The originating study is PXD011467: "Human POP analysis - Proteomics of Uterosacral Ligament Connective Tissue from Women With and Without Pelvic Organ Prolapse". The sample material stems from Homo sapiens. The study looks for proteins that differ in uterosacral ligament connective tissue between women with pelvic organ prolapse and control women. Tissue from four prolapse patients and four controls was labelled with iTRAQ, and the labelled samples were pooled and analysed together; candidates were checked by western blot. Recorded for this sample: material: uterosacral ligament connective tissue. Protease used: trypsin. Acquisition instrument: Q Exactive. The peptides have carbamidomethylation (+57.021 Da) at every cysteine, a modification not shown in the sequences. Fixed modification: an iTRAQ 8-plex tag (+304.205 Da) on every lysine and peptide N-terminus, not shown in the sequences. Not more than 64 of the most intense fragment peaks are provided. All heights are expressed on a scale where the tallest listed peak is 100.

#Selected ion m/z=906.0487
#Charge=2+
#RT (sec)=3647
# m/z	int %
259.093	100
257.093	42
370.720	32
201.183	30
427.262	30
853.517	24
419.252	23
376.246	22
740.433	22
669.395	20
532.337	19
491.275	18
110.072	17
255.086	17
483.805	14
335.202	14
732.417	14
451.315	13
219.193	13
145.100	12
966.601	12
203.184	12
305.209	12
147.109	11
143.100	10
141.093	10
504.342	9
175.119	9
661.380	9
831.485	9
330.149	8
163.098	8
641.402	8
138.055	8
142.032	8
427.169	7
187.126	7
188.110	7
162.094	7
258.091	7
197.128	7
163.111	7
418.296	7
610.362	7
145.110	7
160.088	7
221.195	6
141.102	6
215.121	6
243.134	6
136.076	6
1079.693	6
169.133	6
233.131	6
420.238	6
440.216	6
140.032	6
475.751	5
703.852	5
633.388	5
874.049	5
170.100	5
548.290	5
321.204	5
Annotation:
451.32 → y1 +K
376.25 → b1 +A
491.28 → b2 +D
548.29 → b3 +G
661.38 → b4 +L
732.42 → b5 +A
831.49 → b6 +V
633.39 → a4
874.05 → precursor-CH4SO++
305.21 → whole tag
Best match: ADGLAVIGVLM(ox)K
Posterior probability: 90%
Calculated mass: 1810.0848 Da
Explained intensity: 14%
Bond coverage: 7 of 11
From protein: Carbonic anhydrase 1 (CA1, P00915)
Location: 139-150
Organism: Homo sapiens
Measured neutral mass: 1810.083 Da
Order not shown by the fragments: I7-M11